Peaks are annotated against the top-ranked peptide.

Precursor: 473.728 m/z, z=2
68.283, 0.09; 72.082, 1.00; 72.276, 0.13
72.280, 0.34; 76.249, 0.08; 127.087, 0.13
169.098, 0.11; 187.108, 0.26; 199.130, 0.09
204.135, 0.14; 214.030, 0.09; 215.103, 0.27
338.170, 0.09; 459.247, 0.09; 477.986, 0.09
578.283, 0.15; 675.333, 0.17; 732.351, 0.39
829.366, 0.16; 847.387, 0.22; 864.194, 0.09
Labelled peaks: 72.08 -> imm. V | 187.11 -> a2 | 204.14 -> y2 | 215.10 -> b2 | 338.17 -> y7++ | 578.28 -> y6 | 675.33 -> y7 | 732.35 -> y8 | 829.37 -> y9-H2O | 847.39 -> y9
Candidate: VDGPSSAEGK, probability 99%
Modified residues: none | Formula: C38H63N11O17 | Backbone bonds with an ion: 5 of 9 | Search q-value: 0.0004 | Precursor neutral mass: 945.441 Da | Stretches of unproven order: S5-E8, G9-K10

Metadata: Species of origin: Arabidopsis thaliana. Conditions of this sample: material: seedlings; time: 8 days growth, 6 h biotin labelling; medium: liquid medium; extract: streptavidin-purified biotinylated proteins, on-bead trypsin digest. The sample was digested using trypsin. Note that the instrument was Q Exactive Plus.